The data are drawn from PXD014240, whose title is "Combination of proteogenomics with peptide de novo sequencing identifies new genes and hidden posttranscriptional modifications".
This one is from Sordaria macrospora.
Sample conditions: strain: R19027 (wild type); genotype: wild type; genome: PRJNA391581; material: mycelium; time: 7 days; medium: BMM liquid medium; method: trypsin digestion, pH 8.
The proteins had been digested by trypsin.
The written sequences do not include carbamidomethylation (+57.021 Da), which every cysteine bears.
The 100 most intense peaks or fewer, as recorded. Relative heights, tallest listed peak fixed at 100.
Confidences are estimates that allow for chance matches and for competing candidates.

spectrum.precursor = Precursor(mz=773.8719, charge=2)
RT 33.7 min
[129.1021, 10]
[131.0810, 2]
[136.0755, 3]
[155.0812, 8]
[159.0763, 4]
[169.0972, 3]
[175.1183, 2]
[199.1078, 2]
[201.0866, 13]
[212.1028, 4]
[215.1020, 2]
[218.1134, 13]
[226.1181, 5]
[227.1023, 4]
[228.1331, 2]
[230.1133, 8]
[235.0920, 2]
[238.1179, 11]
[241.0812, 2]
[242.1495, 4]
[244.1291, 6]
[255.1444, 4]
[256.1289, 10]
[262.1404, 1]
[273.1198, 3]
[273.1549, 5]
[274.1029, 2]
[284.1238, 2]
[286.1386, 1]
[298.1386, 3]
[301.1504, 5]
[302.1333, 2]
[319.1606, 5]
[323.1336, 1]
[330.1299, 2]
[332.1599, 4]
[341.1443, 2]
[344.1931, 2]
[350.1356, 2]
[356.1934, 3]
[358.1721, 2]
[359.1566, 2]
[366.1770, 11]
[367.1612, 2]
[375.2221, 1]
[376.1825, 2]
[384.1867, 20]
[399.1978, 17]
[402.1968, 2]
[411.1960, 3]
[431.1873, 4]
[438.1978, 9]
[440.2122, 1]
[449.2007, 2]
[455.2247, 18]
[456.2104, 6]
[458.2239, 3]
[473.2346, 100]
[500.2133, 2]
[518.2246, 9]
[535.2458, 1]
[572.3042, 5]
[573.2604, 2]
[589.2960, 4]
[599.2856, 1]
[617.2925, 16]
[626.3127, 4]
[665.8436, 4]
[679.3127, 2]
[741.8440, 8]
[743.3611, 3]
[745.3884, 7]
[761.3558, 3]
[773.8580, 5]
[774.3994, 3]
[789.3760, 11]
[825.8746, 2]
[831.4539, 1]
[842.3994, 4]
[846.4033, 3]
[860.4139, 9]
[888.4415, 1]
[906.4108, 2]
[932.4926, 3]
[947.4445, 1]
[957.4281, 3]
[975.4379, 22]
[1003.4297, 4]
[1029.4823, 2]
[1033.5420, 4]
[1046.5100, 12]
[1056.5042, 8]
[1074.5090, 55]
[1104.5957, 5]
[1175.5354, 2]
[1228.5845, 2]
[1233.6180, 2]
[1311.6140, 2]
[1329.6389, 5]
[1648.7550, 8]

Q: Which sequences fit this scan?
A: VDDKPAYGEVPGTQA
Match confidence: almost certain, 99%

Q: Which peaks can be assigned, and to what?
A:
473.2346 y(5)
1074.5090 b(10)
975.4379 b(9)
384.1867 internal PGTQ
455.2247 y(5)-H2O
617.2925 internal PAYGEV
201.0866 y(2)-NH3
218.1134 y(2)
1046.5100 a(10)
238.1179 internal PGT-H2O
789.3760 b(7)
256.1289 internal PGT
518.2246 internal PAYGE
1056.5042 b(10)-H2O
230.1133 internal TQ
155.0812 internal PG
456.2104 y(5)-NH3
244.1291 internal DK
319.1606 y(3)
1329.6389 b(13)
572.3042 y(6)
301.1504 y(3)-H2O
212.1028 internal TQ-H2O
626.3127 b(6)
159.0763 internal GT
332.1599 internal PAY
957.4281 b(9)-H2O
136.0755 Imm-Y
846.4033 b(8)
458.2239 b(4)
169.0972 internal PA
449.2007 internal YGEV
302.1333 a(3)
358.1721 y(4)-H2O
330.1299 b(3)
1311.6140 b(13)-H2O
359.1566 y(4)-NH3
1228.5845 b(12)
131.0810 internal GT-CO
350.1356 internal YGE
215.1020 b(2)
376.1825 y(4)
947.4445 a(9)
440.2122 b(4)-H2O
286.1386 internal GEV

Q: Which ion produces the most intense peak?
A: The annotation at m/z 473.2346 is y(5), which stands for the last 5 residues (PGTQA), charge 1+.

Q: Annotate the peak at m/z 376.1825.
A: m/z 376.1825 = y(4); the last 4 residues (GTQA), charge 1+.

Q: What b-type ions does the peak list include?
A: b2, b3, b4, b6, b7, b8, b9, b10, b12 and b13.